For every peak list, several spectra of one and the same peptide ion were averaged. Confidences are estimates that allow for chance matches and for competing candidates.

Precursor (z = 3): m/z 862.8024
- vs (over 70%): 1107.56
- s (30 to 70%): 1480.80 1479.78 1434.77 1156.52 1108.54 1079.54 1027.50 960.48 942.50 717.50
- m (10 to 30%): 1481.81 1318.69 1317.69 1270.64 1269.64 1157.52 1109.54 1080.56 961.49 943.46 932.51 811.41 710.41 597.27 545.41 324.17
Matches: {"RASGLIFNTFPLIETDTLAEIHK": "strong"}
Protein match: DIMBOA UDP-glucosyltransferase BX9 (BX9, B4G072)
Protein positions: 204-226
Species: Zea mays
Fragment annotation:
* 1107.56 = b10
* 960.48 = b9
* 1156.52 = y10
* 1108.54 = b10 M+1
* 1479.78 = y13
* 1079.54 = a10
* 942.50 = b9-H2O
* 1480.80 = y13 M+1
* 1027.50 = y9
* 961.49 = b9 M+1
* 1157.52 = y10 M+1
* 1269.64 = y11
* 597.27 = y5
* 811.41 = y7
* 932.51 = a9
* 545.41 = b10-H2O++
* 1317.69 = b12
* 1270.64 = y11 M+1
* 1318.69 = b12 M+1
* 710.41 = y6

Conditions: The sample was sourced from Zea mays. Which fragmentation method? HCD. Fragments were measured at unit resolution, so match them within 0.5 m/z.